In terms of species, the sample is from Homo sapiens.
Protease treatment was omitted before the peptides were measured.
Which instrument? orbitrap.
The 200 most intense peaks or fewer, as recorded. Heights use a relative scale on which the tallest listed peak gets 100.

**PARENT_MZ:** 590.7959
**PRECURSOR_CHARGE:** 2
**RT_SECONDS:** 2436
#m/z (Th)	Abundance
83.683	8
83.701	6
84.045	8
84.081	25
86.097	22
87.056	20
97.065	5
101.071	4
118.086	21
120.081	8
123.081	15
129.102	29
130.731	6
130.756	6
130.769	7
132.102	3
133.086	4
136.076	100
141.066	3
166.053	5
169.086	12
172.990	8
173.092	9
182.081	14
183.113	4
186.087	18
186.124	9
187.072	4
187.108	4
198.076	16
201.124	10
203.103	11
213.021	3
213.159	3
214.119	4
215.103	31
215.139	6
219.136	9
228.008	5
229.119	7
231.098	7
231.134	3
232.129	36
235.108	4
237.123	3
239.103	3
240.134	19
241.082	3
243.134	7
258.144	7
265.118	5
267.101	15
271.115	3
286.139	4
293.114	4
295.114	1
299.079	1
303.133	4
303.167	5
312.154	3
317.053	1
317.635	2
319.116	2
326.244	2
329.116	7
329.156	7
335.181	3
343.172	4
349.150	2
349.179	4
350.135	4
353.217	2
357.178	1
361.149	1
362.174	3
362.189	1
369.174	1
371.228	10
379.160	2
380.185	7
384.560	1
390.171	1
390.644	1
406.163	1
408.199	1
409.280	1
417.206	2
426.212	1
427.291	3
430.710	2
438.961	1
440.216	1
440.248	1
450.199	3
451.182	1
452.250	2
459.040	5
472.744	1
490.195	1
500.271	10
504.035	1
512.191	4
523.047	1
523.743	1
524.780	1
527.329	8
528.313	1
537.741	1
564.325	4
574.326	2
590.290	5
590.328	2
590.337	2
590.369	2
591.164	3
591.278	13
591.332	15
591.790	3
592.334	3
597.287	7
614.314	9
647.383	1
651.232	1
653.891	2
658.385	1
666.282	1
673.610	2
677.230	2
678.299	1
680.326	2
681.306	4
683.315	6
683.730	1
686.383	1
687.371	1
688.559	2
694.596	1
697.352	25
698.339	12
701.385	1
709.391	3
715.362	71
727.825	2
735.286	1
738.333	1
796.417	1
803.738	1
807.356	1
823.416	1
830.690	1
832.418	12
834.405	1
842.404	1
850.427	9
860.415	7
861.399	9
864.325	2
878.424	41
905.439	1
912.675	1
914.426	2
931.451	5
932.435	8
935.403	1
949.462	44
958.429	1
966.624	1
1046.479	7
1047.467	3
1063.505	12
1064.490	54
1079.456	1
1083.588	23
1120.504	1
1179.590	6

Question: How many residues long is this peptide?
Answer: It contains 10 residues.

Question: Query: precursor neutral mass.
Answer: The expression (m/z − 1.00728) × 2 evaluates to 1179.577 Da.

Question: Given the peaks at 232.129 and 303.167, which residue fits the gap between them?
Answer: Gap 71.038: alanine (A), residue mass 71.037.

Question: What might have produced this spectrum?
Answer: KEIENTYANV [0.99]

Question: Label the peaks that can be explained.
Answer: 136.08 imm(Y), 715.36 b(6), 949.46 b(8), 878.42 b(7), 232.13 y(2), 215.10 y(2)-NH3, 84.08 imm(K-NH3), 697.35 b(6)-H2O, 86.10 imm(L/I), 118.09 y(1), 87.06 imm(N), 240.13 b(2)-H2O, 186.09 internal AN, 1063.51 b(9), 698.34 b(6)-NH3, 500.27 b(4), 371.23 b(3), 614.31 b(5), 861.40 b(7)-NH3, 850.43 a(7), 84.05 imm(E-H2O), 932.44 b(8)-NH3, 597.29 b(5)-NH3, 1046.48 b(9)-NH3, 243.13 internal EI, 258.14 b(2), 860.42 b(7)-H2O, 215.14 internal EI-CO, 931.45 b(8)-H2O, 265.12 internal TY, 303.17 y(3), 349.18 b(6)-H2O^2+, 214.12 y(2)-H2O, 286.14 y(3)-NH3, 235.11 internal YA, 237.12 internal TY-CO, 450.20 internal NTYA, 349.15 internal YAN, 430.71 b(7)-H2O^2+, 379.16 internal NTY, 353.22 b(3)-H2O, 357.18 internal IEN, 687.37 a(6), 361.15 internal NTY-H2O, 905.44 y(8)-H2O, 523.74 b(9)-NH3^2+

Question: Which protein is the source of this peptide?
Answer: Chloride intracellular channel protein 2 (CLIC2, O15247), residues 233 to 242.

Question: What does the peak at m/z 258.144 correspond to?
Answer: m/z 258.144: b(2), the first 2 residues (KE), charge 1+.

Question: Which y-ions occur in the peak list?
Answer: y1, y2 and y3.